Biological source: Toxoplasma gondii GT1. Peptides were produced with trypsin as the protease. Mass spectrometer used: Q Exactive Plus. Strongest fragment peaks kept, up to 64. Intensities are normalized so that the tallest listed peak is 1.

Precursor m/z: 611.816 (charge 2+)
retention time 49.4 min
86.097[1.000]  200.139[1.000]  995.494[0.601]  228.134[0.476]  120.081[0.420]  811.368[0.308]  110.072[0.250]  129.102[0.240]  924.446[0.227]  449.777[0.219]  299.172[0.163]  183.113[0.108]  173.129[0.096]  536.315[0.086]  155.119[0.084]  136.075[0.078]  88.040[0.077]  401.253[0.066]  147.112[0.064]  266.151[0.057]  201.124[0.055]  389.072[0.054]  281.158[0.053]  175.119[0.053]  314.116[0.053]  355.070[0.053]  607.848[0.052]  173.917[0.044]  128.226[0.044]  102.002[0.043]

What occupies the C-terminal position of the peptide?
Arginine [R].

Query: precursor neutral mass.
Neutral mass = 2 × (m/z − 1.00728) = 1221.617 Da.

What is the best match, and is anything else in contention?
* NIALC(cam)DFLTR | high, 99%

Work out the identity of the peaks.
imm. L/I (86.10), imm. D (88.04), imm. F (120.08), y1 (175.12), a2 (200.14), b2 (228.13), b3-18 (281.16), b3 (299.17), y4 (536.32), y6 (811.37), y7 (924.45), y8 (995.49)

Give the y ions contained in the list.
y1, y4, y6, y7 and y8.